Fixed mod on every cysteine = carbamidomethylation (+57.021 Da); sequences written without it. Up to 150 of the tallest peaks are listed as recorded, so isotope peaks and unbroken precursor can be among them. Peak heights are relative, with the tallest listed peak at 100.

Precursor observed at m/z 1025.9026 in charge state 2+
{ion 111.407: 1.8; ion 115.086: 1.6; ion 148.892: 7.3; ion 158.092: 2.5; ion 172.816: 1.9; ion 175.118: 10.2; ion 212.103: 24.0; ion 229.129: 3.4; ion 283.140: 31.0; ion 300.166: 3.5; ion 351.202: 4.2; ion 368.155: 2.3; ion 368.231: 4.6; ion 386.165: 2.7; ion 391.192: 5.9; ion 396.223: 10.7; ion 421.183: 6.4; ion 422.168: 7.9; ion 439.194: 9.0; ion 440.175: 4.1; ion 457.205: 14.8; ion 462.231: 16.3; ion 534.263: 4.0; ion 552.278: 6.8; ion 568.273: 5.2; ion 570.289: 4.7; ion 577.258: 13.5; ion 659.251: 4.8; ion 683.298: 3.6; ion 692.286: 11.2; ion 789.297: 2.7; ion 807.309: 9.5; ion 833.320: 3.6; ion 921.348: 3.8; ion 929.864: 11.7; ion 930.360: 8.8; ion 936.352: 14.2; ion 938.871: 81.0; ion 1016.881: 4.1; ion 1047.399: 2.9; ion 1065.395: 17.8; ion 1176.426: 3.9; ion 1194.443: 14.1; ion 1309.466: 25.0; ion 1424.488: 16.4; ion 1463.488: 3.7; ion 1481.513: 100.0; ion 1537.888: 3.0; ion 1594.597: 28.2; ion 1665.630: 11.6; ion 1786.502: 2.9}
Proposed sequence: SSPNALGDDEEEDDDATDR
Match probability: 0.99
Modifications: none | Theoretical neutral mass: 2049.7883 Da | Error: +1.1 ppm | Matched intensity: 88% | Cleavages seen: 15 of 18 | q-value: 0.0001 | Source protein: Plastid division protein PDV2 (KIW84_075564, A0A9D4VVP6) | Protein positions: 30-48 | Observed mass: 2049.791 Da | Residues whose order the peaks leave open: P3-N4, T17-D18
Peak identities: y13 = 1481.513 | y17(2+) = 938.871 | int. PNA = 283.140 | y14 = 1594.597 | y11 = 1309.466 | int. PN = 212.103 | y9 = 1065.395 | y12 = 1424.488 | y4 = 462.231 | b5 = 457.205 | y8 = 936.352 | y10 = 1194.443 | y5 = 577.258 | y17-H2O(2+) = 929.864 | y15 = 1665.630 | y6 = 692.286 | int. PNAL = 396.223 | y1 = 175.118 | y7 = 807.309 | b5-H2O = 439.194 | y17-H2O(2+) iso1 = 930.360 | b6-H2O = 552.278 | y3 = 391.192 | int. PNALGD = 568.273 | b6 = 570.289 | b5-NH3 = 440.175 | y10-H2O = 1176.426 | y13-H2O = 1463.488 | y15(2+) = 833.320 | b4 = 386.165 | y7-H2O = 789.297 | y1-NH3 = 158.092 | b4-H2O = 368.155

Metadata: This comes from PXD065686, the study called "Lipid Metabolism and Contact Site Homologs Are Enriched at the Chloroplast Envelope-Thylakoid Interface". Sample source (organism): Lathyrus oleraceus. Sample conditions: material: chloroplast membrane fraction; extract: sucrose gradient membrane fraction, in-gel tryptic digest. The protease here was trypsin. These spectra were measured on Orbitrap Eclipse.